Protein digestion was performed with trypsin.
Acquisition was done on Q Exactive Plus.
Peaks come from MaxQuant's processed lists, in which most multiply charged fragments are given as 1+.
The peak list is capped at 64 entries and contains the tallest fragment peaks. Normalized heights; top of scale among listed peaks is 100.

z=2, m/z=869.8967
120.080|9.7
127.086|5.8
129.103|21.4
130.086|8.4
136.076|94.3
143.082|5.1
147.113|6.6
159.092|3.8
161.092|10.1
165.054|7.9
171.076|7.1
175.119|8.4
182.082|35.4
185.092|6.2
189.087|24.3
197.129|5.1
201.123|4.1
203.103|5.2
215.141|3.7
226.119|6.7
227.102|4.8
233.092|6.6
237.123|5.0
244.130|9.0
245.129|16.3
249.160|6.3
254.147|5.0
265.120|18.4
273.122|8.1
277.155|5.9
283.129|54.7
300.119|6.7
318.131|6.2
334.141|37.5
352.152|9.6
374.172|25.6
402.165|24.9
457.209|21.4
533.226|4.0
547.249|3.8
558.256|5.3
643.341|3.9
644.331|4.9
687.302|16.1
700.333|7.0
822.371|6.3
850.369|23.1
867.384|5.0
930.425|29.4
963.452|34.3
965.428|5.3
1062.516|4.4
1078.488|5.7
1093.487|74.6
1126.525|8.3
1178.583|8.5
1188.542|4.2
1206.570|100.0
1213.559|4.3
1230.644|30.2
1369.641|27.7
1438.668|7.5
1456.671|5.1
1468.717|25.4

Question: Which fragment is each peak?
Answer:
b10: 1206.570
immonium Y: 136.076
b9: 1093.487
y2: 283.129
y1: 182.082
b8: 930.425
b11: 1369.641
int. ST: 189.087
int. DPPF: 457.209
y2-18: 265.120
int. PF: 245.129
int. PPFDTE: 687.302
int. ST-28: 161.092
immonium F: 120.080
y3-18: 352.152
b2: 244.130
a10: 1178.583
b12-18: 1438.668
int. ST-18: 171.076
b6: 700.333
b2-18: 226.119
int. YI-28: 249.160
int. YI: 277.155
int. PPFDT: 558.256
b12: 1456.671
b2-17: 227.102
y4: 533.226
b9^2: 547.249

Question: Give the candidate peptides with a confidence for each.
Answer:
- KDPPFDTEYIYSTY (confidence 0.99)

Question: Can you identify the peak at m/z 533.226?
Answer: Ion: y4. m/z: 533.226. Corresponds to the last 4 residues (YSTY), charge 1+.

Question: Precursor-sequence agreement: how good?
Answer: A theoretical m/z of 869.8960 puts the error at +0.8 ppm.